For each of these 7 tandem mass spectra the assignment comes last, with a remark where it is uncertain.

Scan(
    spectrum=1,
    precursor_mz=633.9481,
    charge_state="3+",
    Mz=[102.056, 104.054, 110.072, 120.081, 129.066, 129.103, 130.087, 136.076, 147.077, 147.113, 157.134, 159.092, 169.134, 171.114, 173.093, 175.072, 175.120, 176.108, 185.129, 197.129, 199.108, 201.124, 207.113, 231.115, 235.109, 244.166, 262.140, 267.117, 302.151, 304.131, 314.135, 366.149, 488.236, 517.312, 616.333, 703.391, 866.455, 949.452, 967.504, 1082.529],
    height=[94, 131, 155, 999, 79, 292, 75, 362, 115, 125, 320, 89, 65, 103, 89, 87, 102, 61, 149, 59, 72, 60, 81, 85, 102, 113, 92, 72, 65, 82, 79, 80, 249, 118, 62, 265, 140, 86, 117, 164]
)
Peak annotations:
immonium E: 102.06
immonium M: 104.05
immonium F: 120.08
y1-H2O: 129.10
y1-NH3: 130.09
immonium Y: 136.08
a2: 147.08
y1: 147.11
int(TA): 173.09
b2: 175.07
int(SF-CO): 207.11
int(SF): 235.11
y2: 262.14
b3-H2O: 304.13
int(AMY): 366.15
y4: 488.24
y5: 616.33
y8: 949.45
Peptide call: SSFTAMYYAMMKPEDK - 90%
Molecular formula: C84H126N18O26S3
Calculated mass: 1898.8253 Da
Protein's organism: Neurospora crassa

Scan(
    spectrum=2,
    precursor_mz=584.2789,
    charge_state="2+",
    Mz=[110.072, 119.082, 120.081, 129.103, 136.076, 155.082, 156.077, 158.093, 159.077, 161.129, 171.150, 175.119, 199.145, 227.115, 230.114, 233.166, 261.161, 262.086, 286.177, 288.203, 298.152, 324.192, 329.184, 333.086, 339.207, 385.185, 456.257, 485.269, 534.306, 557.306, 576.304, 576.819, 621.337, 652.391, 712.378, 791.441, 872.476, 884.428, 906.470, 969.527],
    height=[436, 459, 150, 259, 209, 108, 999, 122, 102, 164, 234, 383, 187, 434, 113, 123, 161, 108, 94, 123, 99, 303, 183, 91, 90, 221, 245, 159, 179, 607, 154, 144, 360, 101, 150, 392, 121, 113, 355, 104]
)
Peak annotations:
immonium Y: 136.08
y1-NH3: 158.09
y1: 175.12
b2: 262.09
int(C(cam)DG): 333.09
y4: 534.31
y5: 621.34
y7: 791.44
y8: 906.47
Peptide call: TC(cam)DGISPVYR - 99%
Molecular formula: C49H78N14O17S
Calculated mass: 1166.5390 Da
Protein's organism: Neurospora crassa

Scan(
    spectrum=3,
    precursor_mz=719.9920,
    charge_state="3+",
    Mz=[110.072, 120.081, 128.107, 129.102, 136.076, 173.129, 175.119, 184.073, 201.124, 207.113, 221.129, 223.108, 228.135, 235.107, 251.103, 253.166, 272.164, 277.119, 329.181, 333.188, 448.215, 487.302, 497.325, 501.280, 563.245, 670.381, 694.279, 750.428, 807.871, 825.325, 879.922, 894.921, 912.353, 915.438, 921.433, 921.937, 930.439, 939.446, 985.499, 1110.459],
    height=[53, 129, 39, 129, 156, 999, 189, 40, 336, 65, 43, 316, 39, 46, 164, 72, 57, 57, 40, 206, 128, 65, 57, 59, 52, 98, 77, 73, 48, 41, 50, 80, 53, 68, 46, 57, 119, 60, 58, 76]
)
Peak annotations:
a2: 173.13
y1: 175.12
b2: 201.12
int(AGV): 228.14
b3: 272.16
b4: 329.18
y3: 333.19
y4: 448.22
y5: 563.25
y6: 694.28
y7: 825.33
y17-H3PO4^2: 894.92
y8: 912.35
y18-H3PO4^2: 930.44
y10: 1110.46
Peptide call: SLAGVLRPSS(ph)PTSMMDDSAR - 80%; SLAGVLRPS(ph)SPTSMMDDSAR - 15%
The fragments leave the site open.
Protein's organism: Neurospora crassa

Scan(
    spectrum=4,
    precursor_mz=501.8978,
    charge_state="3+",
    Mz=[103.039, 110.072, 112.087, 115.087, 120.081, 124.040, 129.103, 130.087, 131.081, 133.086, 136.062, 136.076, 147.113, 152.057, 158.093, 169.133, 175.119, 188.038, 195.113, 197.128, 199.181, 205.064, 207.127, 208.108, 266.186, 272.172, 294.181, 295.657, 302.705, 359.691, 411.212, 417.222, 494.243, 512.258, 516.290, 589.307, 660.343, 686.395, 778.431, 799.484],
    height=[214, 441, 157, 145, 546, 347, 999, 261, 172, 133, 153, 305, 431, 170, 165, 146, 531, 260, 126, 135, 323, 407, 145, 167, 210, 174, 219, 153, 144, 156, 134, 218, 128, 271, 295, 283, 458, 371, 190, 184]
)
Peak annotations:
immonium H: 110.07
immonium R-NH3: 112.09
y1-NH3: 158.09
y1: 175.12
b4-H2O: 411.21
b5-H3PO4: 512.26
y5: 589.31
y6: 660.34
Peptide call: RGSQT(ph)PHATQNAR - 65%; RGS(ph)QTPHATQNAR - 25%
The fragments leave the site open.
Protein's organism: Neurospora crassa

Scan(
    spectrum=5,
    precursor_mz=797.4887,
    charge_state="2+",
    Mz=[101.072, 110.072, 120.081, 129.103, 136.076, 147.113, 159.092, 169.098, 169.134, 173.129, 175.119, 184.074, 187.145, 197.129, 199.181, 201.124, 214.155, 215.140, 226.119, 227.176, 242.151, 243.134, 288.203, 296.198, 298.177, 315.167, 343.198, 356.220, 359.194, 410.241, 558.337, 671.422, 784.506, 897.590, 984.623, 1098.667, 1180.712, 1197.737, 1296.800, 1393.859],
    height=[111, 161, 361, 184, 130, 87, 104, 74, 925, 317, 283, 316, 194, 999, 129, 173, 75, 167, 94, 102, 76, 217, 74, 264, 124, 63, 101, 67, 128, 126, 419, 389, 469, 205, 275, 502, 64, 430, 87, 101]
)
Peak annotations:
int(PV-CO): 169.13
a2: 173.13
y1: 175.12
int(PV): 197.13
int(LL-CO): 199.18
b2: 201.12
int(LL): 227.18
y2: 288.20
int(PVV): 296.20
b3: 298.18
int(NSL): 315.17
int(PVVN): 410.24
y5: 558.34
y6: 671.42
y7: 784.51
y8: 897.59
y9: 984.62
y10: 1098.67
y11-NH3: 1180.71
y11: 1197.74
y12: 1296.80
y13: 1393.86
Peptide call: SLPVVNSLLLGNVLR - 99%
Molecular formula: C72H128N20O20
Calculated mass: 1592.9614 Da
Protein's organism: Neurospora crassa

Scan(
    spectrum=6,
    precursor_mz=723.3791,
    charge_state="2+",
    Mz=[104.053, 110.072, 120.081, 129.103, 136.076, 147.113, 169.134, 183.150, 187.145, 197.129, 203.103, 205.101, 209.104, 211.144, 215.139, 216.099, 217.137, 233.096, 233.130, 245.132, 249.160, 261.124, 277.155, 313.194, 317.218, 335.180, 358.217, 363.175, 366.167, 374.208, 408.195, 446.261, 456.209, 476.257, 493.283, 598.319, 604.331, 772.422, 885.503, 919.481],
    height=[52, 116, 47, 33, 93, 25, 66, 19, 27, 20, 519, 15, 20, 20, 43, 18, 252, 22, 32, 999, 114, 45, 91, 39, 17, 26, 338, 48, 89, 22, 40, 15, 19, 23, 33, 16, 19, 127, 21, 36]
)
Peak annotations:
immonium M: 104.05
y1-H2O: 129.10
y1: 147.11
a2: 187.15
b2-H2O: 197.13
b2: 215.14
y3: 317.22
y4: 446.26
y6: 604.33
y8: 772.42
y9: 885.50
Peptide call: LTMTNLPASAEGLK - 90%
Molecular formula: C62H108N16O21S
Calculated mass: 1444.7596 Da
Protein's organism: Neurospora crassa

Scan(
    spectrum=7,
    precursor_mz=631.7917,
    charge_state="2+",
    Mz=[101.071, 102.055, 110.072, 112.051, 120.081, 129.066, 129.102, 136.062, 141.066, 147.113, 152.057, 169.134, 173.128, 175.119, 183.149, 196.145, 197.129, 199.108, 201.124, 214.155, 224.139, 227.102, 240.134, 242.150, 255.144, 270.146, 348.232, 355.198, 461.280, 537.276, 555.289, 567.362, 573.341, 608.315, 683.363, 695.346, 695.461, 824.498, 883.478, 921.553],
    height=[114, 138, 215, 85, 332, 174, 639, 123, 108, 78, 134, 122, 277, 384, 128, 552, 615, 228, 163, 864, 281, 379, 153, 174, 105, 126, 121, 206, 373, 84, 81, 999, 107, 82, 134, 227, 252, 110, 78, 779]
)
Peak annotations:
immonium F: 120.08
a2: 173.13
y1: 175.12
b2: 201.12
b3-H3PO4: 270.15
y5: 537.28
y6: 608.32
y7: 695.35
Peptide call: SLS(ph)SLSASAGFR - 55%; SLSS(ph)LSASAGFR - 35%
The fragments leave the site open.
Protein's organism: Neurospora crassa

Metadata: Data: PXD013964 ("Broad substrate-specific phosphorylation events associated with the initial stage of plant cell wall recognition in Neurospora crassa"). Organism: Neurospora crassa. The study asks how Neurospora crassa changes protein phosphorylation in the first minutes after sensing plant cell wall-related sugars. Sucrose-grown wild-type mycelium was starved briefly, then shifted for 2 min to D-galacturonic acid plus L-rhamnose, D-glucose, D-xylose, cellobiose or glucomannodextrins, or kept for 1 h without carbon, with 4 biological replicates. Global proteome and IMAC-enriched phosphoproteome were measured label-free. Proteins were proteolysed with trypsin. Instrument for these spectra: Q Exactive.